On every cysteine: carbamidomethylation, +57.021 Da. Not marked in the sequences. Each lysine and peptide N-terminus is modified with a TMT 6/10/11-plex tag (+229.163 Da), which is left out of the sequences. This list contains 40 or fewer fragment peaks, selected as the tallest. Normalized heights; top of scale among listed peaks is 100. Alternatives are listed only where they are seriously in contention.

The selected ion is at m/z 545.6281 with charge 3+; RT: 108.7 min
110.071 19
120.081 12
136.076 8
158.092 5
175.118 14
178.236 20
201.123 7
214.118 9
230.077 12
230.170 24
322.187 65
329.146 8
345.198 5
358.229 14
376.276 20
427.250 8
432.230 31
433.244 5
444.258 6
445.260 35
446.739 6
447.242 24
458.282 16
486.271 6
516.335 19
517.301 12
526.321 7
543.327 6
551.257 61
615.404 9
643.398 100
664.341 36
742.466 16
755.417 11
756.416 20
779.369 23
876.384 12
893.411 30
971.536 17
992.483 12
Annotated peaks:
m/z 120.081: imm(F)
m/z 158.092: y1-NH3
m/z 175.118: y1
m/z 214.118: int. VN
m/z 230.077: int. ND
m/z 230.170: cleaved tag
m/z 322.187: y2
m/z 329.146: int. VND
m/z 358.229: b2
m/z 427.250: b3-H2O
m/z 445.260: b3
m/z 526.321: b4-H2O
m/z 551.257: y5
m/z 615.404: a5
m/z 643.398: b5
m/z 664.341: y6
m/z 742.466: b6
m/z 779.369: y7
m/z 876.384: y8-NH3
m/z 893.411: y8
m/z 971.536: b8
m/z 992.483: y9
Leading candidate: GASVVVNDLGGDFR [99%]
Modified residues: only the fixed ones | Calculated monoisotopic mass: 1633.8627 Da | Precursor mass error: -0.1 ppm | Matched intensity: 69% | Cleavages seen: 9 of 13 | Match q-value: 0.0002 | Protein match: Ketoreductase domain-containing protein (HSD17B4, A0ABI7YHU8) | Location: 33-46 | Order taken from the database: G1-A2, G10-D12

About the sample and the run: Source organism: Felis catus. The sample: material: kidney medulla. The proteins were cleaved with trypsin. The peptides were measured on Orbitrap Fusion Lumos.